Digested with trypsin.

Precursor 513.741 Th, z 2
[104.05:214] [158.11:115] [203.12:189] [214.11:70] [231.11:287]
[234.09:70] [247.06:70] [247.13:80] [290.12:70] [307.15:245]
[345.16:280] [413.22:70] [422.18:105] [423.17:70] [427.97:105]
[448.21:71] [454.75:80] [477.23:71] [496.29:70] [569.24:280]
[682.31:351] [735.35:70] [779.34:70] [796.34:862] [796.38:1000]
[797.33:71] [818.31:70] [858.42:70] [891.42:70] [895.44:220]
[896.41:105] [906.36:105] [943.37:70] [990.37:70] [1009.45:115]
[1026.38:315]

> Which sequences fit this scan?
1) MVNLFDC[Carbamidomethyl]K | 95%

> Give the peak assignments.
immonium M (104.05) | a2 (203.12) | y2-NH3 (290.12) | y2 (307.15) | b3 (345.16) | y3 (422.18) | y7^2+ (448.21) | y4 (569.24) | y5 (682.31) | y6-NH3 (779.34) | y6 (796.38) | y7 (895.44)

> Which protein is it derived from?
Myoferlin (D915_000973, A0A4E0RXP6), residues 1438 to 1445.

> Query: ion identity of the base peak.
At m/z 796.38 the ion is y6, which denotes the last 6 residues (NLFDCK), charge 1+.